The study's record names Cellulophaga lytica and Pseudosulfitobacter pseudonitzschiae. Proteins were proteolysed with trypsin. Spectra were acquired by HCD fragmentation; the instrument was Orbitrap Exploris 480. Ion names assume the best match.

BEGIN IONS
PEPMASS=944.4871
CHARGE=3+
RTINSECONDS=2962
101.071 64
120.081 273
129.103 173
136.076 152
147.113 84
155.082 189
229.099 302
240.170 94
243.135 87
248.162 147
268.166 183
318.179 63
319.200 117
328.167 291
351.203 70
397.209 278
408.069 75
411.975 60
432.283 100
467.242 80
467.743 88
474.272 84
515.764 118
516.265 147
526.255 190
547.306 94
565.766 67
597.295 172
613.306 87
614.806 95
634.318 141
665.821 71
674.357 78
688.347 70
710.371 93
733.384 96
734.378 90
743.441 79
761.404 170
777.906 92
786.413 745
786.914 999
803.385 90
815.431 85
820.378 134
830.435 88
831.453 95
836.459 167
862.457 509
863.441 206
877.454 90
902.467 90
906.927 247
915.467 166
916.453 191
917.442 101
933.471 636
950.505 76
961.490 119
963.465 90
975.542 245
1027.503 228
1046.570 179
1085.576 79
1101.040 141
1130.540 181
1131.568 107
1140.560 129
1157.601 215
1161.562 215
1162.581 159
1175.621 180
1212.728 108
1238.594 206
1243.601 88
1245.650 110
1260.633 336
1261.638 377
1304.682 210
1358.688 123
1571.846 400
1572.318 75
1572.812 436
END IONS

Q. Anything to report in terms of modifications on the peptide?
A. None to report.

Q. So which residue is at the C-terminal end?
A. Lysine, symbol K.

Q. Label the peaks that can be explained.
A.
147.11 y1 +K
248.16 y2 +T
319.20 y3 +A
432.28 y4 +L
547.31 y5 +D
761.40 y7 +DV
862.46 y8 +T
975.54 y9 +I
1046.57 y10 +A
1175.62 y11 +E
1304.68 y12 +E
1571.85 y15 +PGI
786.41 y15^2+
820.38 b7
933.47 b8 +I
467.24 b8^2+
515.76 b9^2+ +P
1161.56 b10 +M
1260.63 b11 +V
129.10 y1-H2O
1157.60 y11-H2O
777.91 y15-NH3^2+
526.26 b5-NH3
915.47 b8-H2O
916.45 b8-NH3
1243.60 b11-NH3
1027.50 b19-NH3^2+
155.08 PG internal
229.10 PM internal
243.14 IE internal
268.17 PGI internal
328.17 PMV internal
397.21 PGIE internal
136.08 imm Y
467.74 b8^2+ isotope
516.27 b9^2+ isotope
786.91 y15^2+ isotope
1261.64 b11 isotope

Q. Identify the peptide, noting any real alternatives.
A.
- EAVKDYNIPMVPGIEEAITDVDLATK, probability 99%

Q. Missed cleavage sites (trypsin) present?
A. Number missed: 1, directly after K4.